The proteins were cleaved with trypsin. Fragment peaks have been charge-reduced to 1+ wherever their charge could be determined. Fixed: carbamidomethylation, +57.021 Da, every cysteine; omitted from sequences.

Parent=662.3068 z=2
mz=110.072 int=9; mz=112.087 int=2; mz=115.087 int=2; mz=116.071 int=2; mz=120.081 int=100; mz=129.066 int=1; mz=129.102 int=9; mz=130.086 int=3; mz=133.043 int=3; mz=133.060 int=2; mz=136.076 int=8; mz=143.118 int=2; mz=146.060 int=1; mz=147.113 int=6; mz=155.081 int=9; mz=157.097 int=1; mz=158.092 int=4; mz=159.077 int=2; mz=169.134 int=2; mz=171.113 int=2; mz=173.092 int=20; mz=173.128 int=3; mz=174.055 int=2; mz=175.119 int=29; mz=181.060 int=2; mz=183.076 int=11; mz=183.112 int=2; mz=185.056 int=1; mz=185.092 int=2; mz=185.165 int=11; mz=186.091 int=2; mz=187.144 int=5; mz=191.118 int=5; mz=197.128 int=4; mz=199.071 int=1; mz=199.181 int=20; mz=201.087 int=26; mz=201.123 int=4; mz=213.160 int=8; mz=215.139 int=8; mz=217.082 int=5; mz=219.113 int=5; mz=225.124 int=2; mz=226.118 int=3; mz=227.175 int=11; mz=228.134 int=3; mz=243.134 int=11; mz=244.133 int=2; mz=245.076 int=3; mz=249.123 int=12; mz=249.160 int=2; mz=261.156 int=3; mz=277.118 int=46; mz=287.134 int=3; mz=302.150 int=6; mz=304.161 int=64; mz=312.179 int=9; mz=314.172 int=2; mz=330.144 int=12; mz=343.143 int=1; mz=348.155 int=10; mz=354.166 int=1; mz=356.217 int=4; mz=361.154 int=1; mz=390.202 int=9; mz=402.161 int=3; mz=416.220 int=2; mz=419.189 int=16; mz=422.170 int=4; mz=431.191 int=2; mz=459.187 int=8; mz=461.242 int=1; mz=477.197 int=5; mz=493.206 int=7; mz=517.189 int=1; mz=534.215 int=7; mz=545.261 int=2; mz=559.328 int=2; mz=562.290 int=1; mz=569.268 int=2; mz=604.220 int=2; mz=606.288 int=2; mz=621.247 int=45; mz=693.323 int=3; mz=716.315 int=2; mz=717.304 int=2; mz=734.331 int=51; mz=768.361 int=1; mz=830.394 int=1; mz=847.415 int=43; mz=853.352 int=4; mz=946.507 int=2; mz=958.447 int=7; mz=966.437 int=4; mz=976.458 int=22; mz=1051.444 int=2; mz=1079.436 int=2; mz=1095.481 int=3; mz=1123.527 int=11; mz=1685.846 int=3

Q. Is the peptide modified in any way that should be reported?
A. No, none.

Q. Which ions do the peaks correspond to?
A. y1 +R 175.119 | y2 +E 304.161 | y3 +D 419.189 | y4 +D 534.215 | y5 +S 621.247 | y6 +L 734.331 | y7 +L 847.415 | y8 +E 976.458 | y9 +F 1123.527 | b2 +EA 201.087 | b3 +F 348.155 | b4 +E 477.197 | y1-NH3 158.092 | y2-NH3 287.134 | y3-NH3 402.161 | y4-NH3 517.189 | y5-NH3 604.220 | y6-H2O 716.315 | y6-NH3 717.304 | y7-NH3 830.394 | y8-H2O 958.447 | b2-H2O 183.076 | b3-H2O 330.144 | b4-H2O 459.187 | a2 173.092 | int. LS-CO 173.128 | int. LS-H2O 183.112 | int. AF-CO 191.118 | int. LL-CO 199.181 | int. LS 201.123 | int. EL-CO 215.139 | int. DE-CO 217.082 | int. AF 219.113 | int. EL-H2O 225.124 | int. LL 227.175 | int. EL 243.134 | int. DE 245.076 | int. FE-CO 249.123 | int. FE 277.118 | int. ELL 356.217 | int. FEL 390.202 | int. AFEL 461.242 | imm(R-NH3) 112.087 | imm(F) 120.081

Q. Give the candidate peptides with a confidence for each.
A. EAFELLSDDER [0.99]

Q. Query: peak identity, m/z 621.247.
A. m/z 621.247 is identified as y5, representing the last 5 residues (SDDER), charge 1+.

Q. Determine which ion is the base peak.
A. At m/z 120.081 the ion is imm(F), which denotes the immonium ion of phenylalanine.

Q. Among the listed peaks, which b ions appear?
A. b2, b3 and b4.